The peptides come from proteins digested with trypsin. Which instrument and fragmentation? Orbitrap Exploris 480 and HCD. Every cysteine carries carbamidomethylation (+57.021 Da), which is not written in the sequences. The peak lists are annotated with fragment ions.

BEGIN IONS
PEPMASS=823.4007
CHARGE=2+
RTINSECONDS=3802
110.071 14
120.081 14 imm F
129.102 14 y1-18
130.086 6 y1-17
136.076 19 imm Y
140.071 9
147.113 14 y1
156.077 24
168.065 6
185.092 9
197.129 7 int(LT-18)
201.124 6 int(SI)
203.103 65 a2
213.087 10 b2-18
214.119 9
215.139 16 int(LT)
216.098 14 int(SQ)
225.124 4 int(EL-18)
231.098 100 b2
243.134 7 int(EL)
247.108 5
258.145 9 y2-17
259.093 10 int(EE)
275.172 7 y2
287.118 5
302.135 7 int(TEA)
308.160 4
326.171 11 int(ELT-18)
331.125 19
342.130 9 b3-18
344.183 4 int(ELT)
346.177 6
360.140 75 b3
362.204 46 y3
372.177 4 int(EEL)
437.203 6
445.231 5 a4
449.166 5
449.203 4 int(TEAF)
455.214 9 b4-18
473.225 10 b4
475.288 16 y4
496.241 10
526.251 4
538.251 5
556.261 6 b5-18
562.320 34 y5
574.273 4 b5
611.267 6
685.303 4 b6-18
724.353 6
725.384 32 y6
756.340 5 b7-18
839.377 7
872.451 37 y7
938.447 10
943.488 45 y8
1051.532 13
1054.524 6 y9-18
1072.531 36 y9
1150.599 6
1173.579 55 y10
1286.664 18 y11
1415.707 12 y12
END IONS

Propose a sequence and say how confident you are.
  TEELTEAFYSISQK (0.99)

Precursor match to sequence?
Against the calculated m/z of 823.4014, the error is -0.9 ppm.